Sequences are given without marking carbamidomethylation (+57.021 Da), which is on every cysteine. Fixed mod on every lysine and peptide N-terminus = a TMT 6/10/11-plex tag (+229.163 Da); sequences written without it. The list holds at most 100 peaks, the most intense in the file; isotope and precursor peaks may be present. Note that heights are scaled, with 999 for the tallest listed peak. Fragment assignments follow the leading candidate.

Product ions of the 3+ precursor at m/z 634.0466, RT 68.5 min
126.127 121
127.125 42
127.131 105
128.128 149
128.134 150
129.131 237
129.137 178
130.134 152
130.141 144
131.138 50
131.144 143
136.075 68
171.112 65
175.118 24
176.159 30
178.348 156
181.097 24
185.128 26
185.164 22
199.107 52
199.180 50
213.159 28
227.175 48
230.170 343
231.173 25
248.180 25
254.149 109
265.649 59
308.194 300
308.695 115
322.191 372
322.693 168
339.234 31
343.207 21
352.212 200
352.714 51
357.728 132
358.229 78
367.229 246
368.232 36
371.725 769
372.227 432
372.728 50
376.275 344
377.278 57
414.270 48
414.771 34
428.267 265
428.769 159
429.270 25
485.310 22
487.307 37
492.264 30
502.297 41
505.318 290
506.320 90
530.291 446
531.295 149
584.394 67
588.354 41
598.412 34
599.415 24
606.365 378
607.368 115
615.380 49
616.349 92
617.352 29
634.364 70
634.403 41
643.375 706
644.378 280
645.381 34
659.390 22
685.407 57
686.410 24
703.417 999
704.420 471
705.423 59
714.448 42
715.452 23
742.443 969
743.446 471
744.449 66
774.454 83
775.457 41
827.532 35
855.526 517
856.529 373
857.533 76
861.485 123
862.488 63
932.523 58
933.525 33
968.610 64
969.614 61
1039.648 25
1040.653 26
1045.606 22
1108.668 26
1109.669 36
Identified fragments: y1 +K (376.275); y2 +E (505.318); y3 +T (606.365); y4 +P (703.417); y4++ (352.212); y5 +A (774.454); y6 +S (861.485); y7 +A (932.523); y8 +L (1045.606); b1 +H (367.229); b2 +Y (530.291); b2++ (265.649); b3 +I (643.375); b3++ (322.191); b4 +V (742.443); b4++ (371.725); b5 +L (855.526); b5++ (428.267); b6 +L (968.610); b7 +A (1039.648); y2-H2O (487.307); y3-H2O (588.354); y4-H2O (685.407); y4-H2O++ (343.207); b8-H2O (1108.668); a1 (339.234); a2 (502.297); a3 (615.380); a4 (714.448); a5 (827.532); internal PT-CO (171.112); internal PT-H2O (181.097); internal LA (185.128); internal IV-CO (185.164); internal PT (199.107); internal LL-CO (199.180); internal IV (213.159); internal LL (227.175); imm Y (136.075); cleaved tag (230.170); tag reporter (126.127); tag reporter (127.125); tag reporter (127.131); tag reporter (128.128); tag reporter (128.134); tag reporter (129.131); tag reporter (129.137); tag reporter (130.134); tag reporter (130.141); tag reporter (131.138); tag reporter (131.144); cleaved tag iso1 (231.173); b3++ iso1 (322.693); y4++ iso1 (352.714); b1 iso1 (368.232); b4++ iso1 (372.227); b4++ iso2 (372.728); y1 iso1 (377.278); b5++ iso1 (428.769); b5++ iso2 (429.270); y2 iso1 (506.320); b2 iso1 (531.295); y3 iso1 (607.368); b3 iso1 (644.378); b3 iso2 (645.381); y4-H2O iso1 (686.410); y4 iso1 (704.420); y4 iso2 (705.423); a4 iso1 (715.452); b4 iso1 (743.446); b4 iso2 (744.449); y5 iso1 (775.457); b5 iso1 (856.529); b5 iso2 (857.533); y6 iso1 (862.488); y7 iso1 (933.525); b6 iso1 (969.614); b7 iso1 (1040.653)
Interpretation: HYIVLLASAPTEK (99%)
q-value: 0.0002
Observed mass: 1899.118 Da
Stretches of unproven order: none

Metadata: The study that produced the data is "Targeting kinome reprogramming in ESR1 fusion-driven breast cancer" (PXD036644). Organisms in this study: Homo sapiens and Mus musculus. The study profiles proteome, phosphoproteome and enriched kinome of estrogen receptor-positive breast cancer patient-derived xenograft tumors, including ESR1 fusion-driven models, to find kinase reprogramming that could be targeted. Tumors were compared in multiplexed TMT experiments with deep fractionation and by targeted kinobead assays. Experimental condition: material: patient-derived xenograft tumor; clinical group: ER-positive breast cancer; fraction: 04. Protease: trypsin. Tandem mass spectra were obtained on LTQ Orbitrap by means of HCD fragmentation.